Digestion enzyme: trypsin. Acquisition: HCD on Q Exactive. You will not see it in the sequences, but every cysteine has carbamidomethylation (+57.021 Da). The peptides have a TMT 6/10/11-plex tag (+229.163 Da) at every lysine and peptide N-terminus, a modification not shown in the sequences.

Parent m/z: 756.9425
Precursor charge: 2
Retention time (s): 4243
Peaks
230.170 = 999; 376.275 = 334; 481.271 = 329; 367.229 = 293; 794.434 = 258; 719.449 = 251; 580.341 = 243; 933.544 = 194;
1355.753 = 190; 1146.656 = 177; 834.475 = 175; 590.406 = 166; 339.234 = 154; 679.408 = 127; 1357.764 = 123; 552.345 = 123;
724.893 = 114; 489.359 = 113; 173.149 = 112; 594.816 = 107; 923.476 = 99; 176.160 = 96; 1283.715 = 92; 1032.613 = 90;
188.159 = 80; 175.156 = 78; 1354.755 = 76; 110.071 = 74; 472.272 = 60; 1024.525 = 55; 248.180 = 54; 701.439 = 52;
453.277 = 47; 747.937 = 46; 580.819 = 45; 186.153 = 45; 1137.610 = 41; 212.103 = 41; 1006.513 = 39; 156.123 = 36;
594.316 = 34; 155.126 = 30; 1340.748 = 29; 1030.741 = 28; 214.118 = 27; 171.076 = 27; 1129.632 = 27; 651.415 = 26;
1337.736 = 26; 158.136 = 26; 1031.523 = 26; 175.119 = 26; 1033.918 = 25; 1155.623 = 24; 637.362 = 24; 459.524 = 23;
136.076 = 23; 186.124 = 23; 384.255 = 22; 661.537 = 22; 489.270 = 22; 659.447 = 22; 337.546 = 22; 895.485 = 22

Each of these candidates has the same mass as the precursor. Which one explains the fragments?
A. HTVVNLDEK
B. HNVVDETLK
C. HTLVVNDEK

B fits best.

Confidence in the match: confident, 99%
Ions assigned: {"imm. H": 110.071, "internal NV-CO": 186.124, "internal NV": 214.118, "tag ion": 230.170, "a(1)": 339.234, "b(1)": 367.229, "y(1)": 376.275, "a(2)": 453.277, "b(2)": 481.271, "y(2)": 489.359, "a(3)": 552.345, "b(3)": 580.341, "y(3)": 590.406, "a(4)": 651.415, "b(4)": 679.408, "y(4)-H2O": 701.439, "y(4)": 719.449, "prec-H2O(2+)": 747.937, "b(5)": 794.434, "y(5)": 834.475, "a(6)": 895.485, "b(6)": 923.476, "y(6)": 933.544, "b(7)-H2O": 1006.513, "b(7)": 1024.525, "y(7)": 1032.613, "y(8)-NH3": 1129.632, "b(8)": 1137.610, "y(8)": 1146.656}